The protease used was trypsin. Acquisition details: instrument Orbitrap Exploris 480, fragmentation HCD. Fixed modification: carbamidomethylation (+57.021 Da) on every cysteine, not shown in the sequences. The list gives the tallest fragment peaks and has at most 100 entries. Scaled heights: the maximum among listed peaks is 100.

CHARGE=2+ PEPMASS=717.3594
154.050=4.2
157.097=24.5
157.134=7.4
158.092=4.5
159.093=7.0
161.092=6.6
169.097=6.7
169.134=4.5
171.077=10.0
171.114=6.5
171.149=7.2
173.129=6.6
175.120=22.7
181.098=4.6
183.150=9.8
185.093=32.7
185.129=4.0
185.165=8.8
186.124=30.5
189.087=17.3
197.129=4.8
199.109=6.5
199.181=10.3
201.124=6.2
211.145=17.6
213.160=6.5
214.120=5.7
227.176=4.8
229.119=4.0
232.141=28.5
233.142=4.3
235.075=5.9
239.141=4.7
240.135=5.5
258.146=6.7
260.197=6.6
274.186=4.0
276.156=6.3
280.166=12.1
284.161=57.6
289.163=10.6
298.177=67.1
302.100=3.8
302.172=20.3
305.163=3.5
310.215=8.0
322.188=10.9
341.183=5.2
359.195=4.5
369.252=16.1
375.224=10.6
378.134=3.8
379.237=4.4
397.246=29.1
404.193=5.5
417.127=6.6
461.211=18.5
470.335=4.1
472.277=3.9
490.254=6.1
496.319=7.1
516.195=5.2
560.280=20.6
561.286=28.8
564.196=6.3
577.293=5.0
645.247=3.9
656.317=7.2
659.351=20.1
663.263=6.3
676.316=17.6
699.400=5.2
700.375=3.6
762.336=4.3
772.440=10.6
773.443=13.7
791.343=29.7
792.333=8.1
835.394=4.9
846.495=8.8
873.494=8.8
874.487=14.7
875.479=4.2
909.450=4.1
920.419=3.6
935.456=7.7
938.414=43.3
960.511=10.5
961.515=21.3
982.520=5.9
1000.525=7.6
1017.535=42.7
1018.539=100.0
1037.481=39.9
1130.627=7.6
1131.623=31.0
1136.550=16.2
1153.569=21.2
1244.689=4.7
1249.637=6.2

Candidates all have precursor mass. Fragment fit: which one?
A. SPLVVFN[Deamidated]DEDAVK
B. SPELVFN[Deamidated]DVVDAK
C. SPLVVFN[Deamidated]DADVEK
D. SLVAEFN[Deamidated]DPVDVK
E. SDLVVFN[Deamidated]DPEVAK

Result: C, SPLVVFN[Deamidated]DADVEK.

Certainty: confident
Matched peaks:
157.097: a2
185.093: b2
258.146: y2-H2O
276.156: y2
280.166: b3-H2O
298.177: b3
302.100: N[Deamidated]DA internal
310.215: PLV internal
369.252: a4
375.224: y3
378.134: FN[Deamidated]D internal
379.237: b4-H2O
397.246: b4
417.127: N[Deamidated]DAD internal
490.254: y4
496.319: b5
561.286: y5
676.316: y6
791.343: y7
938.414: y8
1037.481: y9
1136.550: y10
1249.637: y11